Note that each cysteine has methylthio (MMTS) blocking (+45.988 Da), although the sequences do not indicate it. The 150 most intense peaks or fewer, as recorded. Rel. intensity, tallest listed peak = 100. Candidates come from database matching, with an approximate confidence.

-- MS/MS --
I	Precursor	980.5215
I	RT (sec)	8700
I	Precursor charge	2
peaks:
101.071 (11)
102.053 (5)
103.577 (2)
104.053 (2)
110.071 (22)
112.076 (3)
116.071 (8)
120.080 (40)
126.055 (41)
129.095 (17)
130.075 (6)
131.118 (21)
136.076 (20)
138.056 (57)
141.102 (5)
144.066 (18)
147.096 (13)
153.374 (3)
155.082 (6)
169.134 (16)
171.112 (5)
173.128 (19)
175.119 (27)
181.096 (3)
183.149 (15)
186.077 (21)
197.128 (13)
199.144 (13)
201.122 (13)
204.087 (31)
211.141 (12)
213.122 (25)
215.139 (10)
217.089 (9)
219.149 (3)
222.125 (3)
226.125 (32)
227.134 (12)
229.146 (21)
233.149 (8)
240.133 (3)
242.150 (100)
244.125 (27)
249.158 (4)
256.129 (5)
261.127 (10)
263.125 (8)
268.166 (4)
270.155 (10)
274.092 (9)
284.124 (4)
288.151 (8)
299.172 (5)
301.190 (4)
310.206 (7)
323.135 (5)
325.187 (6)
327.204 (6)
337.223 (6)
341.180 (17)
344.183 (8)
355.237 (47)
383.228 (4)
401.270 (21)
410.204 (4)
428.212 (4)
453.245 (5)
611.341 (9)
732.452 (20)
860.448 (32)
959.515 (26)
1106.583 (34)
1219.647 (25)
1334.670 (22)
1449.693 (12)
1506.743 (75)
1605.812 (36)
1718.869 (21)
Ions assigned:
y_1	175.119
y_7	860.448
y_8	959.515
y_9	1106.583
y_13	1506.743
y_14	1605.812
b_2	242.150
b_3	355.237
b_3-H2O	337.223
Q immonium	101.071
F immonium	120.080
Peptide call: IQLVGDDLFVTNEDILR
ID confidence: 99%
Molecular formula: C87H142N22O29
Monoisotopic mass: 1959.0313 Da
Precursor error: -1.5 ppm
Intensity explained: 34%
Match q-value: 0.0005
Protein match: Enolase (eno, A8FNY3)
Location: 302-318
Precursor neutral mass: 1959.028 Da
Order taken from the database: I1-Q2, G5-L8, T11-L16

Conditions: The biological material was derived from Campylobacter jejuni subsp. jejuni 81116. Protease for the digest: trypsin. Acquired on Q Exactive.